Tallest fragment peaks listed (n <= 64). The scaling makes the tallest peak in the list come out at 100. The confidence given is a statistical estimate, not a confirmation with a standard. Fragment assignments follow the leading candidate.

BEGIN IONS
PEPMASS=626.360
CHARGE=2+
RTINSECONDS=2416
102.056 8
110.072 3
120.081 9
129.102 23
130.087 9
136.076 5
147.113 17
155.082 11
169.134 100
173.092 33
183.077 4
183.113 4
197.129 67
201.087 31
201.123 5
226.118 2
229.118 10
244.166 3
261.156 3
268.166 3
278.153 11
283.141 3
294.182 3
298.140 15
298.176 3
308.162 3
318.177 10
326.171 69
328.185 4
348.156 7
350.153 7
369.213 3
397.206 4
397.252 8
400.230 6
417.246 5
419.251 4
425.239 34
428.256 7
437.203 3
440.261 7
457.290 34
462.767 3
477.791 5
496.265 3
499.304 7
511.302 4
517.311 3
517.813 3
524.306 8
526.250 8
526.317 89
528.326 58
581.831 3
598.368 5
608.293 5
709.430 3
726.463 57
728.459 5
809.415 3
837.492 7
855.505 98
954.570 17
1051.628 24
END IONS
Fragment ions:
y1	147.113
y4	457.290
y5	528.326
y7	726.463
y8	855.505
y8++	428.256
y9	954.570
y9++	477.791
y10	1051.628
y10++	526.317
b2	201.087
b3	298.140
b4	397.206
b5	526.250
y1-H2O	129.102
y1-NH3	130.087
y4-NH3	440.261
y5-NH3	511.302
y7-NH3	709.430
y8-H2O	837.492
y8-H2O++	419.251
y10-H2O++	517.311
y11-H2O++	581.831
b2-H2O	183.077
a2	173.092
a4	369.213
internal PV-CO	169.134
internal PV	197.129
internal VE-CO	201.123
internal VE	229.118
internal VAP	268.166
internal EPV-H2O	308.162
internal EPV	326.171
internal VEV	328.185
internal PVEV	425.239
internal PVEVV	524.306
immonium E	102.056
y10-H2O++ isotope	517.813
Sequence: AEPVEVVAPRGK (0.99)
PTMs: none
Molecular formula: C55H94N16O17
Calculated monoisotopic mass: 1250.6983 Da
Matched intensity: 87%
Bonds covered: 7 of 11
Protein match: Poly [ADP-ribose] polymerase 1 (PARP1, P09874)
Residues: 487-498
Species: Homo sapiens
Measured neutral mass: 1250.705 Da
Residues the ladder does not order: A1-E2, P9-G11

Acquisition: Sample source (organism): Homo sapiens. Recorded for this sample: method: Q Exactive, LC-MS/MS. Enzyme: trypsin. The fragmentation method was HCD.